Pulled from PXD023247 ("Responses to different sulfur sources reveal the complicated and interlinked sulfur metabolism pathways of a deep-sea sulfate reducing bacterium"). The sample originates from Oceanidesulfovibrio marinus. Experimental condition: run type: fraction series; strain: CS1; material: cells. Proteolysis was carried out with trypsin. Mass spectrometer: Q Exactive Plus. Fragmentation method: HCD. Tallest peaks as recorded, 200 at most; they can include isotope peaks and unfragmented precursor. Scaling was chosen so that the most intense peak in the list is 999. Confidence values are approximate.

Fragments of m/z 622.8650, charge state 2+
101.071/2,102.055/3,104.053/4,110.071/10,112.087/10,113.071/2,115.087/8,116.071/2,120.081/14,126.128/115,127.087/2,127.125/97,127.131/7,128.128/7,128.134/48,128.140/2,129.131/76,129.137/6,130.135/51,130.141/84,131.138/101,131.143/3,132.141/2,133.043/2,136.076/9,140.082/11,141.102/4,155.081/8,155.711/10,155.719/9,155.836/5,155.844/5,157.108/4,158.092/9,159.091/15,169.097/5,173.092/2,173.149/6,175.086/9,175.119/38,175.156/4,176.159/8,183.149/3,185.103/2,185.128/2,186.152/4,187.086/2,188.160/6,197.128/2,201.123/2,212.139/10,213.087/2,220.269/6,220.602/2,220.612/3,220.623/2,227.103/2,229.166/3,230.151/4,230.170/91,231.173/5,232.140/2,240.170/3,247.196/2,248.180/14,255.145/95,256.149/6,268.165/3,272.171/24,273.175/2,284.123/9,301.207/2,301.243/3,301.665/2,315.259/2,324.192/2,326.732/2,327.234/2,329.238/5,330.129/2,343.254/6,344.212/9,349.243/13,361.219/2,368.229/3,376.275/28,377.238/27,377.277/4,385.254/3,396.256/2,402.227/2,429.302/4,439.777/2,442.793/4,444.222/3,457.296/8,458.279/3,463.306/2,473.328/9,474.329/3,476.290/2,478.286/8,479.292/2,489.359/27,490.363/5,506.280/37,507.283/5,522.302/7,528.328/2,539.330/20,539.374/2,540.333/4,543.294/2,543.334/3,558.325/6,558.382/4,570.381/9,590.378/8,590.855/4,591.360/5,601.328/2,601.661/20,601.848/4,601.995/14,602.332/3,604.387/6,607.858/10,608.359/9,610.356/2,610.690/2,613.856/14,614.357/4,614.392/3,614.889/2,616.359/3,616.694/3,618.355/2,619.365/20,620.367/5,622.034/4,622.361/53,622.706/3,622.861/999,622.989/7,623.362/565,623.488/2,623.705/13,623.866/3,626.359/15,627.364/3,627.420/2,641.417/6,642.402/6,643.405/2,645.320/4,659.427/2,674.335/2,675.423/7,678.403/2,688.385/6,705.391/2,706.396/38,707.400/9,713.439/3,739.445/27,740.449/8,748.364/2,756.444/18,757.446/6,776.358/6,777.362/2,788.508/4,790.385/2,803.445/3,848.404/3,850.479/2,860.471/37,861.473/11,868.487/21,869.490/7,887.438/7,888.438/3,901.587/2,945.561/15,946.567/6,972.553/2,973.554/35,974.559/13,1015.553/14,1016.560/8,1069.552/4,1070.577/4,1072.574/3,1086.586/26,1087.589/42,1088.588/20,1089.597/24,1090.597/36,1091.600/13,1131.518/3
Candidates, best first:
* [TMT6plex]-FELSPGLPR, almost certain, 99%
Modifications: a TMT 6/10/11-plex tag on the N-terminus
Elemental formula: C55[13C]4H94N13[15N]O15
Mass error: +2.2 ppm
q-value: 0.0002
Organism: Oceanidesulfovibrio marinus
Residues whose order the peaks leave open: none
Marked peaks:
ion	m/z
Imm-E	102.06
Imm-R-NH3	112.09
Imm-F	120.08
reporter ion	126.13
int(PG-CO)	127.09
reporter ion	127.13
reporter ion	127.13
reporter ion	128.13
reporter ion	128.13
reporter ion	128.14
reporter ion	129.13
reporter ion	129.14
reporter ion	130.14
reporter ion	130.14
reporter ion	131.14
reporter ion	131.14
reporter ion M+1	132.14
int(PG)	155.08
y1-H2O	157.11
y1-NH3	158.09
y1	175.12
int(LS)	201.12
tag ion	230.17
tag ion M+1	231.17
y2-NH3	255.15
y2-NH3 M+1	256.15
int(PGL)	268.17
y2	272.17
y2 M+1	273.18
a1	349.24
y7-H2O 2+	361.22
y3-NH3	368.23
b1	377.24
y3	385.25
a2	478.29
a2 M+1	479.29
b2	506.28
b2 M+1	507.28
y5-NH3	522.30
y5	539.33
y5 M+1	540.33
precursor-H2O 2+	613.86
precursor-H2O 2+ M+1	614.36
b3	619.37
b3 M+1	620.37
precursor 2+	622.86
precursor 2+ M+1	623.36
precursor 2+ M+2	623.87
y6	626.36
y6 M+1	627.36
a4	678.40
b4-H2O	688.39
b4	706.40
b4 M+1	707.40
y7	739.45
y7 M+1	740.45
b5	803.45
y8-H2O	850.48
b6	860.47
b6 M+1	861.47
y8	868.49
y8 M+1	869.49
a7	945.56
a7 M+1	946.57
b7	973.55
b7 M+1	974.56